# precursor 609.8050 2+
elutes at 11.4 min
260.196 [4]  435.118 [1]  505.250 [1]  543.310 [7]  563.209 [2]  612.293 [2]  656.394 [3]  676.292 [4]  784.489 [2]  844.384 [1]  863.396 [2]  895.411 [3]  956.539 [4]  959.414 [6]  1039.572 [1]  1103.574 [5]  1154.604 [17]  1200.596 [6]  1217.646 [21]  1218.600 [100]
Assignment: DM[+15.9949]GDKLPADLK
Confidence: 50%
Could also be: DM[+15.9949]GDKIPADLK (prob. 50%)
The I/L forms fit the peaks equally well.
Ions assigned for the leading candidate: 260.196 (y2) | 435.118 (b4) | 543.310 (y5) | 563.209 (b5) | 612.293 (b6-CH4SO) | 656.394 (y6) | 676.292 (b6) | 784.489 (y7) | 844.384 (b8) | 895.411 (b9-CH4SO) | 956.539 (y9) | 959.414 (b9) | 1039.572 (y10-CH4SO) | 1103.574 (y10) | 1218.600 (parent)

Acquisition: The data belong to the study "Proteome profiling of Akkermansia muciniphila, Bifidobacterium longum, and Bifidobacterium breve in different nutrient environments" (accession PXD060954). Sample origin: Akkermansia muciniphila ATCC BAA-835. Recorded for this sample: strain: ATCC BAA-835; treatment: monoculture; medium: BHI base medium; material: cell pellet; time: 24 h. Digestion was done with trypsin. Data were collected on timsTOF Pro.